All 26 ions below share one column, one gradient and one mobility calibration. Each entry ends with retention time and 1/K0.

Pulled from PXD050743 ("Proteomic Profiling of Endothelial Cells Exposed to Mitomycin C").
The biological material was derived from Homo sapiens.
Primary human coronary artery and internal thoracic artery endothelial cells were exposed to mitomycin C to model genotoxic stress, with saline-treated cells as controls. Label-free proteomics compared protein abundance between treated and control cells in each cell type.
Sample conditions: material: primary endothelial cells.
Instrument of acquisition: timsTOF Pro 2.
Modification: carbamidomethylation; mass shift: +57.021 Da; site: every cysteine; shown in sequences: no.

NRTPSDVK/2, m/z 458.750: 5.1 min, 1/K0 0.792
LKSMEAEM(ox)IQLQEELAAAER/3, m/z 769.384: 46.1 min, 1/K0 0.904
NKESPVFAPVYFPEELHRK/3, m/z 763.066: 36.3 min, 1/K0 0.974
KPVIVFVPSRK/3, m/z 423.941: 19.6 min, 1/K0 0.737
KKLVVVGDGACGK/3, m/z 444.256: 9.2 min, 1/K0 0.750
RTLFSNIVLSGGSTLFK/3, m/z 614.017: 54.3 min, 1/K0 0.900
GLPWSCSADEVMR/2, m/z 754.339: 37.4 min, 1/K0 0.988
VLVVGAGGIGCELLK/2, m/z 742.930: 48.8 min, 1/K0 1.023
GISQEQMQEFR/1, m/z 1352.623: 19.7 min, 1/K0 1.544
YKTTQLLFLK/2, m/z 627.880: 35.3 min, 1/K0 0.952
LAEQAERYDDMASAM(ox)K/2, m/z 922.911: 14.6 min, 1/K0 1.124
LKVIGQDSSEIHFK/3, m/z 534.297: 23.5 min, 1/K0 0.839
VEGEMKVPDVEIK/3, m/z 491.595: 28.2 min, 1/K0 0.793
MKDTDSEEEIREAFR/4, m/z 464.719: 21.2 min, 1/K0 0.762
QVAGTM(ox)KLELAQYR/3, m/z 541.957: 20.7 min, 1/K0 0.803
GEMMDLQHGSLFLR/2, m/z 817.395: 42.2 min, 1/K0 1.067
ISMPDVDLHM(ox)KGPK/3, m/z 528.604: 23.4 min, 1/K0 0.804
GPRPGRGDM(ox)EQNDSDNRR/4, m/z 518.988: 5.2 min, 1/K0 0.805
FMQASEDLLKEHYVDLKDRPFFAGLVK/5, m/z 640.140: 51.6 min, 1/K0 0.895
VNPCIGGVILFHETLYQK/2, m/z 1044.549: 50.1 min, 1/K0 1.288
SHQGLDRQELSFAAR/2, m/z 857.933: 18.4 min, 1/K0 1.099
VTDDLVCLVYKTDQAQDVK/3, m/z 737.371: 41.1 min, 1/K0 0.956
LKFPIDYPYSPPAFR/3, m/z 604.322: 50.5 min, 1/K0 0.807
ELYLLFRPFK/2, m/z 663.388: 53.2 min, 1/K0 0.971
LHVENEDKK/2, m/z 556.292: 5.6 min, 1/K0 0.876
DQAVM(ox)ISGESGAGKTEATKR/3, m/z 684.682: 9.3 min, 1/K0 0.924